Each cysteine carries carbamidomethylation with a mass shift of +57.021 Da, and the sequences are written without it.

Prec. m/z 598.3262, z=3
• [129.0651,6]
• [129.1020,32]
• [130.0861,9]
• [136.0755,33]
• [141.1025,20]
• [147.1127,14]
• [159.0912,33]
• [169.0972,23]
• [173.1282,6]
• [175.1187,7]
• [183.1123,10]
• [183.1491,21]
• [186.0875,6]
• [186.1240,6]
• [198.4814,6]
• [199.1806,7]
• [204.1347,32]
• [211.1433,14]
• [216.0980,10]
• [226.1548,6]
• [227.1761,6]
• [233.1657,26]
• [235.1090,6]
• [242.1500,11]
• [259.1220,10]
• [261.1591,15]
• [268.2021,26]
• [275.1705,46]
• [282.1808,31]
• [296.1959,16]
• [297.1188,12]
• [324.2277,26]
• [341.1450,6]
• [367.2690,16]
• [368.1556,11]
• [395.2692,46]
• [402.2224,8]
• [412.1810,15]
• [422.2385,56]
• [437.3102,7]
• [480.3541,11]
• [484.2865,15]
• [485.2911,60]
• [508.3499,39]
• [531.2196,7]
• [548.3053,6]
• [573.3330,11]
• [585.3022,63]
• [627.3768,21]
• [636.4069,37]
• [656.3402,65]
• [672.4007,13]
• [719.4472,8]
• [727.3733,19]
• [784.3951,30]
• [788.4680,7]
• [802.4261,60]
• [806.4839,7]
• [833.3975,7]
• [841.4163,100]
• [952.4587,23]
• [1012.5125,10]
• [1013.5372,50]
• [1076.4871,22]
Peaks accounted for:
147.1127 → y1 +K
204.1347 → y2 +G
275.1705 → y3 +A
422.2385 → y4 +F
585.3022 → y5 +Y
656.3402 → y6 +A
727.3733 → y7 +A
784.3951 → y8 +G
841.4163 → y9 +G
169.0972 → b2 +AP
282.1808 → b3 +I
395.2692 → b4 +I
508.3499 → b5 +L
636.4069 → b6 +Q
129.1020 → y1-H2O
130.0861 → y1-NH3
186.1240 → y2-H2O
952.4587 → y10-NH3
719.4472 → b7-H2O
806.4839 → b8-H2O
141.1025 → a2
367.2690 → a4
480.3541 → a5
129.0651 → GA internal
183.1491 → PI-CO internal
186.0875 → QG internal
199.1806 → II-CO internal
211.1433 → PI internal
216.0980 → SQ internal
227.1761 → II internal
235.1090 → AY internal
242.1500 → LQ internal
324.2277 → PII internal
437.3102 → PIIL internal
136.0755 → imm Y
Interpretation: APIILQTSQGGAAYFAGK - 0.99
Mods: none | Elemental formula: C82H129N21O24 | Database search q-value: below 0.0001 | Protein's organism: Sordaria macrospora | Neutral mass: 1791.957 Da | Residues the ladder does not order: A1-P2, T7-Q9

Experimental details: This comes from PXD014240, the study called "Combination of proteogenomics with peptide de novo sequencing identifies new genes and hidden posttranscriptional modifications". The sample comes from Sordaria macrospora. The digest was prepared with trypsin.